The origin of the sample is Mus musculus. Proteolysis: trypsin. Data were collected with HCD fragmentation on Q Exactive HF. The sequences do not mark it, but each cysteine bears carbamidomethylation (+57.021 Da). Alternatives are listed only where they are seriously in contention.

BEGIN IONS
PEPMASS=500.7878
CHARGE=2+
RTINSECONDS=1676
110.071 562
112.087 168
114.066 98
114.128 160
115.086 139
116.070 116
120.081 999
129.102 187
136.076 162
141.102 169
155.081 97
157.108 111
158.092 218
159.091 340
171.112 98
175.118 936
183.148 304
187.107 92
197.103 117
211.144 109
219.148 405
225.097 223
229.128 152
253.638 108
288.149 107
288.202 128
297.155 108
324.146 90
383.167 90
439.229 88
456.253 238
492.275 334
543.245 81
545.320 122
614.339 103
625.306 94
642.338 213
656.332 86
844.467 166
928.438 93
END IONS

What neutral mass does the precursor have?
999.561 Da [(m/z − 1.00728) × 2].

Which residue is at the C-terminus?
Arginine, i.e. R.

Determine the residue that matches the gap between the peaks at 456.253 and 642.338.
Measured gap 186.085 versus residue mass 186.079: a match to tryptophan (W).

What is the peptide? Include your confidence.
{"RGLEWIAR": "almost certain"}

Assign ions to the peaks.
m/z 175.118: y1 +R
m/z 545.320: y4 +WIA
m/z 844.467: y7 +GLE
m/z 456.253: b4
m/z 642.338: b5 +W
m/z 157.108: y1-H2O
m/z 158.092: y1-NH3
m/z 229.128: y2-NH3
m/z 197.103: b2-NH3
m/z 439.229: b4-NH3
m/z 625.306: b5-NH3
m/z 614.339: a5
m/z 492.275: p-NH3^2
m/z 112.087: Imm-R-NH3
m/z 159.091: Imm-W